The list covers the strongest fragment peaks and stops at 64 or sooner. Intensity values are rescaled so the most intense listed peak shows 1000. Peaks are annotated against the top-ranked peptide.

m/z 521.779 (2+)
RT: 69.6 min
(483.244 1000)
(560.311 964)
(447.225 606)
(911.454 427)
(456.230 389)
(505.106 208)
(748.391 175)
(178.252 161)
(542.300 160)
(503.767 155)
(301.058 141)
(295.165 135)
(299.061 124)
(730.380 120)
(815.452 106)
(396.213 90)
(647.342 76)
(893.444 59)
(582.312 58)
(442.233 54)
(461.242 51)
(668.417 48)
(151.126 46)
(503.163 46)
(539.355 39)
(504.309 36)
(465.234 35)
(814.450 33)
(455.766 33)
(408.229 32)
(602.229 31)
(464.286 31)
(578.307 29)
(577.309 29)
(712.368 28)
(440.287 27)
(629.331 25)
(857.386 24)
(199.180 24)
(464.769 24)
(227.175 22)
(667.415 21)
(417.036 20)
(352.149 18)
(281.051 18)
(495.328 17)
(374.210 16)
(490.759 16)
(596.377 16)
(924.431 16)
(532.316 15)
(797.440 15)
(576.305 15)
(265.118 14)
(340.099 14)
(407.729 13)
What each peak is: internal TY = 265.12; y2 = 295.17; internal STY = 352.15; y3 = 396.21; b4 = 461.24; y4-H2O = 465.23; y4 = 483.24; a5 = 532.32; b5-H2O = 542.30; b5 = 560.31; y5 = 582.31; b6-H2O = 629.33; b6 = 647.34; b7-H2O = 730.38; b7 = 748.39; b8-H2O = 893.44; b8 = 911.45
ID: VM[+15.9949]TLVSTYL
Estimated probability: 99%
Mods: oxidation on M2
Elemental formula: C47H79N9O15S
Calculated monoisotopic mass: 1041.5416 Da
Explained intensity: 56%
Backbone bonds with an ion: 5 of 8
Protein's organism: Homo sapiens

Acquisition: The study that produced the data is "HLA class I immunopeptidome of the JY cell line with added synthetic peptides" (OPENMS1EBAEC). The biological source of the sample is Homo sapiens. Experimental condition: strain: JY cell line. Digestion enzyme: none used. Fragmentation technique: CID.